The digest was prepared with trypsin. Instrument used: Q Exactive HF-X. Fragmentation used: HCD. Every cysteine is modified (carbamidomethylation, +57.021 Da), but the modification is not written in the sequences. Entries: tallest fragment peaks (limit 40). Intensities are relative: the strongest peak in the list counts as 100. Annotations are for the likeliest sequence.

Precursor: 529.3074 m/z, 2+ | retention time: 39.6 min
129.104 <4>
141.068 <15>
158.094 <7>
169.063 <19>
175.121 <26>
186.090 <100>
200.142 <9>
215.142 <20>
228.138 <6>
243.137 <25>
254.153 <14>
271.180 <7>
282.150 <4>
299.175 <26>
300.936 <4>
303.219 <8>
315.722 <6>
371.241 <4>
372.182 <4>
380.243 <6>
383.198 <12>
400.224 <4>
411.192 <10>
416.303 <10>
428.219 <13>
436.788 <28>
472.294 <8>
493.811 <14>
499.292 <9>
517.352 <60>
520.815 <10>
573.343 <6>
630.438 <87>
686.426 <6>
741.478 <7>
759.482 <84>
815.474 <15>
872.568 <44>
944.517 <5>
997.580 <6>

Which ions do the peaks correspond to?
158.094 y1-NH3, 175.121 y1, 215.142 a2, 228.138 y4-NH3(2+), 243.137 b2, 372.182 b3, 472.294 y4, 573.343 y5, 686.426 y6, 815.474 y7, 944.517 y8

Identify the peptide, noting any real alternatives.
IEELTPTVR
Estimated probability: 0.99
Apparently also in the isolation window: ANLEITLKR (2+, m/z 529.33): 186.090 b2, 299.175 b3, 303.219 y2, 416.303 y3, 428.219 b4, 517.352 y4, 630.438 y5, 759.482 y6, 872.568 y7